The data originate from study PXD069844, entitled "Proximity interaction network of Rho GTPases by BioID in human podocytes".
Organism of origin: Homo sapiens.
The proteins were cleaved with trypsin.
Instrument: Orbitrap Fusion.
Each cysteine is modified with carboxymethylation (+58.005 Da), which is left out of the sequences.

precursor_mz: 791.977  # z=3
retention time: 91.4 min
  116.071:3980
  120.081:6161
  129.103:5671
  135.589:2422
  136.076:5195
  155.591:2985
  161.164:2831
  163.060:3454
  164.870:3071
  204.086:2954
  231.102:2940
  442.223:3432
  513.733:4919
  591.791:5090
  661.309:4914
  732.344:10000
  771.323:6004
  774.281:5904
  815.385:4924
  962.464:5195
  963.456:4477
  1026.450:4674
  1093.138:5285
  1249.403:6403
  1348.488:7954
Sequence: (+27.99)-RECPSDECGAGVFM(+15.99)ASHFDR
Confidence: 0.25
Lower-ranked matches: RECPS(+27.99)DECGAGVFM(+15.99)ASHFDR, probability 0.10
The doubt is over which residue is modified.
Precursor neutral mass: 2372.909 Da
Peaks accounted for under the best match: y6 (732.344) | b12 (1348.488) | b11 (1249.403) | imm. F (120.081) | b6 (774.281) | y7-64 (815.385) | y8^2+ (513.733) | y5 (661.309) | y8 (1026.450)